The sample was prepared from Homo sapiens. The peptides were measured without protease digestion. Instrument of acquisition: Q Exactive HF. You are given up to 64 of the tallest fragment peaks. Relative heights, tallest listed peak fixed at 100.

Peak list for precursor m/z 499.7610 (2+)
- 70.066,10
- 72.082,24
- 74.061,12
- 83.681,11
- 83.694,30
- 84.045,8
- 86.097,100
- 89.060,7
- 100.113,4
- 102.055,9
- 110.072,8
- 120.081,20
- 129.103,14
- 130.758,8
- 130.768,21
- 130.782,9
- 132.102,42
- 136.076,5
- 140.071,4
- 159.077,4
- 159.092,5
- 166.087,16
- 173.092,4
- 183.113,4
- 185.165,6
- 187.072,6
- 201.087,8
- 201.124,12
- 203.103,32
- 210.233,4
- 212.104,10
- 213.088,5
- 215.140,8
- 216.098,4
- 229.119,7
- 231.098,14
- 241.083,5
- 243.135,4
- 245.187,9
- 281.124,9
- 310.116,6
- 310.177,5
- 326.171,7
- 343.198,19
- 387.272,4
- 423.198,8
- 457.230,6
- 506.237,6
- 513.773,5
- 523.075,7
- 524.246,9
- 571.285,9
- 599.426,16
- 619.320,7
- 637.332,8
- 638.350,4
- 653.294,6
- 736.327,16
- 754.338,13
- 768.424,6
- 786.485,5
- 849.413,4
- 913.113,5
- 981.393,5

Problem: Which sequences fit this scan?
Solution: TEGDHLTLL [secure, 99%]

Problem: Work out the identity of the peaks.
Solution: 86.097 immonium L/I, 132.102 y1, 203.103 a2, 736.327 b7-H2O, 231.098 b2, 754.338 b7, 74.061 a1, 245.187 y2, 102.055 immonium E, 84.045 immonium E-H2O, 110.072 immonium H, 423.198 int GDHL, 768.424 y7, 653.294 b6, 310.116 int GDH, 213.088 b2-H2O, 849.413 b8-H2O

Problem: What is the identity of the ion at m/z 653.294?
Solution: You are looking at b6 at m/z 653.294, which corresponds to the first 6 residues (TEGDHL), charge 1+.

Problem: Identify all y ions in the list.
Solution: y1, y2 and y7.

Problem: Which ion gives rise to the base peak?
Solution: m/z 86.097 is due to immonium L/I, that is, the immonium ion of leucine or isoleucine.

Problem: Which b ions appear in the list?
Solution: b2, b6 and b7.